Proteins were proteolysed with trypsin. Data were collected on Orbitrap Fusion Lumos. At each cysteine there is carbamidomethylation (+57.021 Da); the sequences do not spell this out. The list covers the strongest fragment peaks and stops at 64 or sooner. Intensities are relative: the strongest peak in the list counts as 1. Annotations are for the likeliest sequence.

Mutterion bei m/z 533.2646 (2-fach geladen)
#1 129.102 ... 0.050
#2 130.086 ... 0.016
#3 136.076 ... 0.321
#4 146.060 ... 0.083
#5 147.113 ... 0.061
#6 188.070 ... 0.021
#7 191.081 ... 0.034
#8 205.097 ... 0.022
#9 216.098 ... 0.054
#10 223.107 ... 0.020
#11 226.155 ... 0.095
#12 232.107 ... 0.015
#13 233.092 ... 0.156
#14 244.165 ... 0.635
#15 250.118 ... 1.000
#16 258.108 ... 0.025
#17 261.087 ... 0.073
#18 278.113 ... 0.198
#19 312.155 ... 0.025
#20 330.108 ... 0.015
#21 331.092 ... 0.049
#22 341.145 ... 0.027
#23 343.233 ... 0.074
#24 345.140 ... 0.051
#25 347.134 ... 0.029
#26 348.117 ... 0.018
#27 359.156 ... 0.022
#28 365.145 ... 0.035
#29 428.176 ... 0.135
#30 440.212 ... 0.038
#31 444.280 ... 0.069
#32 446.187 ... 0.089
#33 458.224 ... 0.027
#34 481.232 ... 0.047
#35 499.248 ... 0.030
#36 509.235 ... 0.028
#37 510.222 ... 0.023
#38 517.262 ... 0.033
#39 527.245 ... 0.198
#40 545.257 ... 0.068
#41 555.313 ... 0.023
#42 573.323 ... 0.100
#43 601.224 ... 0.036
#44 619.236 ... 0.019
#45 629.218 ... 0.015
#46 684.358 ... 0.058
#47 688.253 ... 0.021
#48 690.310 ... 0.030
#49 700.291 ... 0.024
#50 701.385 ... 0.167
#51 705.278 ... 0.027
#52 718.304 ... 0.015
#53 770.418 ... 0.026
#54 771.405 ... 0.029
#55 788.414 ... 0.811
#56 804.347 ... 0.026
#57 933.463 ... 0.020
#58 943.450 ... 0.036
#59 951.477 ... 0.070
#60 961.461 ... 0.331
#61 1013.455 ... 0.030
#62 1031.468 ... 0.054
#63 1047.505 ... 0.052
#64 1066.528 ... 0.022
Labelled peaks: y1-H2O = 129.102; y1-NH3 = 130.086; imm(Y) = 136.076; y1 = 147.113; internal SQ = 216.098; y2-H2O = 226.155; y2 = 244.165; a2 = 250.118; internal QE = 258.108; b2-NH3 = 261.087; b2 = 278.113; internal QET-H2O = 341.145; y3 = 343.233; internal SQE = 345.140; b3-H2O = 347.134; b3-NH3 = 348.117; internal QET = 359.156; b3 = 365.145; y4 = 444.280; internal SQET = 446.187; internal QETV = 458.224; y5-H2O = 555.313; y5 = 573.323; y6-NH3 = 684.358; y6 = 701.385; b6-H2O = 705.278; y7 = 788.414; b7-H2O = 804.347; y8-H2O = 933.463; y8 = 951.477
Suggested sequence: NYSQETVPK
Chance of being right: 99%
Modifications: none
Elemental formula: C46H72N12O17
Theoretical neutral mass: 1064.5138 Da
Precursor error: +0.8 ppm
Intensity explained: 71%
Bonds covered: 8 of 8